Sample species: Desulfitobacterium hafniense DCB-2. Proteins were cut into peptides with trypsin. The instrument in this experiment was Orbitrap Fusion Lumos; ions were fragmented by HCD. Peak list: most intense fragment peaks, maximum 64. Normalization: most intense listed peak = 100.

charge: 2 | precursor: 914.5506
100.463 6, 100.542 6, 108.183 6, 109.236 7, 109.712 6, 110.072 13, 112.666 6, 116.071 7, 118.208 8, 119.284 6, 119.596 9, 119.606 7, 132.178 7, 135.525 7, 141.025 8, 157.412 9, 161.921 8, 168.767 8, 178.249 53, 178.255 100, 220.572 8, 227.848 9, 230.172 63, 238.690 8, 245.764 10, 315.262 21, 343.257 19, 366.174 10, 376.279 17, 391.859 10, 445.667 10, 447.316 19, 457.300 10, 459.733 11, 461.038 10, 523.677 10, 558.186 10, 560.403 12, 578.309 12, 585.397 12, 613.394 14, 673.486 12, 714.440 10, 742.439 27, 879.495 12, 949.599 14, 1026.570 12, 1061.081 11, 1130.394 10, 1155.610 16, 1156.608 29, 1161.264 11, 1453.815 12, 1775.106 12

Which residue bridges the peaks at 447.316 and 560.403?
The observed gap, 113.087, agrees with the residue mass of leucine or isoleucine (L/I), 113.084.

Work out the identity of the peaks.
y1+ +K[TMT6plex] = 376.279, y2+ +A = 447.316, y3+ +L = 560.403, y4+ +I = 673.486, y6+ +FE = 949.599, b1+ +[TMT6plex]-L = 343.257, b2+ +N = 457.300, b4+ +GV = 613.394, b5+ +E = 742.439, b6+ +H = 879.495, b7+ +F = 1026.570, b8+ +E = 1155.610, b8++ = 578.309, a1+ = 315.262, a4+ = 585.397, a5+ = 714.440, imm(H) = 110.072, intact tag = 230.172

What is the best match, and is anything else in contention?
[TMT6plex]-LNGVEHFEILAK[TMT6plex]
Match confidence: 0.99

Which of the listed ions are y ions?
y1, y2, y3, y4 and y6.

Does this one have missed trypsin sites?
There are none.